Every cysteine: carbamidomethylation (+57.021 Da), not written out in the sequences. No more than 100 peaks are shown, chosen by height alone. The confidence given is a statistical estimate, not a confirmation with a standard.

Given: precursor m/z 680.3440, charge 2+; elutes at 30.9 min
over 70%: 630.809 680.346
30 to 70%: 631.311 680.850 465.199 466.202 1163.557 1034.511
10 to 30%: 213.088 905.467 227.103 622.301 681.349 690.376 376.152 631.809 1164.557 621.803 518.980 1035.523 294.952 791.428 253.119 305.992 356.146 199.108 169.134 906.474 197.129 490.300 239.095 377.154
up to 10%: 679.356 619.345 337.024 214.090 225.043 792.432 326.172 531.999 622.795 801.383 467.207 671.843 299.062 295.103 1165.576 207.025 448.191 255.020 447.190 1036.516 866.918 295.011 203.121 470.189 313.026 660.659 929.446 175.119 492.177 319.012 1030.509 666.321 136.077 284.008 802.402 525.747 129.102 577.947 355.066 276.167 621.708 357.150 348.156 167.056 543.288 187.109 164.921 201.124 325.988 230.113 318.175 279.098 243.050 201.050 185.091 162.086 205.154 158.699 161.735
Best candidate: VPEENTAETITR (confidence 0.99)
PTMs: none
Calculated mass: 1358.6678 Da
Bond coverage: 10 of 11
Observed mass: 1358.673 Da
Labelled peaks:
a2 169.134
y1 175.119
b2 197.129
int PE-28 199.108
int PE 227.103
y2 276.167
b3 326.172
int PEE 356.146
int PEE iso1 357.150
int PEEN 470.189
y4 490.300
y5 619.345
y11-18^2 621.803
y11-17^2 622.301
y11^2 630.809
y11^2 iso1 631.311
y11^2 iso2 631.809
p^2 680.346
p^2 iso1 680.850
p^2 iso2 681.349
y6 690.376
y7 791.428
y7 iso1 792.432
y8 905.467
y8 iso1 906.474
y9 1034.511
y9 iso1 1035.523
y10 1163.557
y10 iso1 1164.557

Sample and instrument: Sample: Homo sapiens. For these spectra the fragmentation method was HCD.